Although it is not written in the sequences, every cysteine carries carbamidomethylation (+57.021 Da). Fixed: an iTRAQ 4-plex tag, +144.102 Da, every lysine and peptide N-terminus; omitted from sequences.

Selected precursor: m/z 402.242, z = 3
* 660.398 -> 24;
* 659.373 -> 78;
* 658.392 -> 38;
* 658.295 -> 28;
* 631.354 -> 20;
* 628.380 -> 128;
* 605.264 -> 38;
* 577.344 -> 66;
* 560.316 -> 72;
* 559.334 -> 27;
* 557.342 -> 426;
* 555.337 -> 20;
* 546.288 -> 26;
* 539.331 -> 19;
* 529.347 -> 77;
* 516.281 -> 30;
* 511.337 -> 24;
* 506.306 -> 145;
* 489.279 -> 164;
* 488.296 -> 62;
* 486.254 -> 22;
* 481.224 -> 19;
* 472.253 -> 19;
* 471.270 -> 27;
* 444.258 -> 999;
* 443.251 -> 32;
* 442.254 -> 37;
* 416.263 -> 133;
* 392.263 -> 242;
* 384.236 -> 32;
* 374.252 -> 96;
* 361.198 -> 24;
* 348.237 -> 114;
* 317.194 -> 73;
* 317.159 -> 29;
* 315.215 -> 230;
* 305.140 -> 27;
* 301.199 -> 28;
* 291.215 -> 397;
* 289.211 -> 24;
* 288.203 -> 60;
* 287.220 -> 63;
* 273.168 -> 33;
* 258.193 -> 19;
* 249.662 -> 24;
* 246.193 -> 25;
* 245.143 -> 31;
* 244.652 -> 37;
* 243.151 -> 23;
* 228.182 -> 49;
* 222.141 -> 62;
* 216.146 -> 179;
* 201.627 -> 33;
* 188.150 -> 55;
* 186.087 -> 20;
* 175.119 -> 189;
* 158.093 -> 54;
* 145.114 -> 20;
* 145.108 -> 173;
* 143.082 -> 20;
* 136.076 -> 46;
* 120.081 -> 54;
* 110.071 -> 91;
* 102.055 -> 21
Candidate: AVELAANTK
Match confidence: confident, 99%
Formula: C47[13C]6H93N13[15N]2O16; Theoretical neutral mass: 1203.7067 Da; Bond coverage: 8 of 8; Protein: Transketolase (Tkt, P40142); Residues: 457-465; Species: Mus musculus; Observed mass: 1203.704 Da; Residues whose order the peaks leave open: none
Peak annotations:
102.055  Imm-E
143.082  int(AA)
145.108  cleaved tag
158.093  int(AN-CO)
186.087  int(AN)
188.150  a1
216.146  b1
244.652  y3-H2O²⁺
245.143  y3-NH3²⁺
287.220  a2
291.215  y1
315.215  b2
374.252  y2-H2O
392.263  y2
416.263  a3
444.258  b3
488.296  y3-H2O
489.279  y3-NH3
506.306  y3
529.347  a4
539.331  b4-H2O
557.342  b4
559.334  y4-H2O
560.316  y4-NH3
577.344  y4
628.380  b5
631.354  y5-NH3

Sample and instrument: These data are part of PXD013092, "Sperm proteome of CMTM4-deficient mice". Biological source: Mus musculus. Conditions of this sample: material: sperm; itraq mix: Cmtm4 knockout and wild type. Enzymatic digestion was performed using trypsin. Instrument = Q Exactive.